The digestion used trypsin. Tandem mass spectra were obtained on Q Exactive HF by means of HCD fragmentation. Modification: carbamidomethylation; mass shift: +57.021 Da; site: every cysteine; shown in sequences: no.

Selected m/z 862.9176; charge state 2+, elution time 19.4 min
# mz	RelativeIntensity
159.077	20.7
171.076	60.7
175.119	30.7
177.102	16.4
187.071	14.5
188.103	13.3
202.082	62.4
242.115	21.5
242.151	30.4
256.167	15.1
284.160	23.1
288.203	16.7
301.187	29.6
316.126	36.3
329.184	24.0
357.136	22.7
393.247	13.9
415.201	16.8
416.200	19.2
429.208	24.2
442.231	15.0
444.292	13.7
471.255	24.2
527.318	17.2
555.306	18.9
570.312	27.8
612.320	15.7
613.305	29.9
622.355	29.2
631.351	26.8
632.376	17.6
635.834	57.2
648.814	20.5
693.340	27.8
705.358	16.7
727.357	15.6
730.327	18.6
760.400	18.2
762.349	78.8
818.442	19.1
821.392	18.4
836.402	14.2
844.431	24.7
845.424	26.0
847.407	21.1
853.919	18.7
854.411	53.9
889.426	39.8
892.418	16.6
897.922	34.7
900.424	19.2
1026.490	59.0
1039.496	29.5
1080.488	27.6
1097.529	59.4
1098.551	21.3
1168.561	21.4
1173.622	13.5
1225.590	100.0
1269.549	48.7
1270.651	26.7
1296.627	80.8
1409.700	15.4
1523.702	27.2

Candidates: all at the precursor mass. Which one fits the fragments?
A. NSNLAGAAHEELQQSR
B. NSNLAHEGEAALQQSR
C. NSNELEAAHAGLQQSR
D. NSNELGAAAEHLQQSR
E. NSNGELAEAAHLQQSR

A. The number of matched b and y ions is 17 for A, 11 for B, 6 for C, 6 for D and 7 for E.

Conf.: high
Fragment annotation:
m/z 175.119: y1
m/z 631.351: y5
m/z 760.400: y6
m/z 889.426: y7
m/z 1026.490: y8
m/z 1097.529: y9
m/z 1168.561: y10
m/z 1225.590: y11
m/z 613.305: y11++
m/z 1296.627: y12
m/z 648.814: y12++
m/z 1409.700: y13
m/z 705.358: y13++
m/z 202.082: b2
m/z 316.126: b3
m/z 429.208: b4
m/z 836.402: b9
m/z 1080.488: y9-NH3
m/z 853.919: precursor-H2O++
m/z 854.411: precursor-NH3++
m/z 242.151: int(LQ)